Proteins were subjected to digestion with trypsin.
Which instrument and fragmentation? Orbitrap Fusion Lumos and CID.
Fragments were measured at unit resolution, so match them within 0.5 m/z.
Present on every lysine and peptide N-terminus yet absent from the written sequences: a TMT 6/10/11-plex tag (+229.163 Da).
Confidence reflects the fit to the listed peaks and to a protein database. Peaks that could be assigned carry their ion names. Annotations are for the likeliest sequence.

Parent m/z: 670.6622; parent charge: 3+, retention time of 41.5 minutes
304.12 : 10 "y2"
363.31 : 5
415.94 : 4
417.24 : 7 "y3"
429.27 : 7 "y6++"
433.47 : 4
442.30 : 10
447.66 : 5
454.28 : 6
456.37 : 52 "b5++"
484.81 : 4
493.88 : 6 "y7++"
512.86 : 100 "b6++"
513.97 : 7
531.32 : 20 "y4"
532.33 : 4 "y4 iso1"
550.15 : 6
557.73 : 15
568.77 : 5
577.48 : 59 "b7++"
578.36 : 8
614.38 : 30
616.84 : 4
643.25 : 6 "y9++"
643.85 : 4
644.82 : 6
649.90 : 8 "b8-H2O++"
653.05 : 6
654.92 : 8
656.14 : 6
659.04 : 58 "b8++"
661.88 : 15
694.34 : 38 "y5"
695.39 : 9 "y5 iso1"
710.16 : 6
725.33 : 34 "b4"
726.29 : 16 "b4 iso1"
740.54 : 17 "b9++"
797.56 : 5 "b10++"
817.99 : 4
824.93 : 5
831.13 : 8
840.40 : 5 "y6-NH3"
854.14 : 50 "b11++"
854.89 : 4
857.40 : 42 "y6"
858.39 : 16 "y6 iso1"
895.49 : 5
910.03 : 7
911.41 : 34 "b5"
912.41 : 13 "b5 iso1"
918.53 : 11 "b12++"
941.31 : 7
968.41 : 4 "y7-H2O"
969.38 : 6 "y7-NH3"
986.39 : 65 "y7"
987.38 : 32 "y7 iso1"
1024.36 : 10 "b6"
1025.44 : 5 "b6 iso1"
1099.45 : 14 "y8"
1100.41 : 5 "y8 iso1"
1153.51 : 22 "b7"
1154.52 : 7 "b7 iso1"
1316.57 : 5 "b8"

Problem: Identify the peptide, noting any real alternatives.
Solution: YANM(+15.99)WLEYYNLER (secure)

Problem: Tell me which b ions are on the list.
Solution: b4, b5, b6, b7, b8, b9, b10, b11 and b12.

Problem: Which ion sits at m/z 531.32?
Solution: m/z 531.32: y4, the last 4 residues (NLER), charge 1+.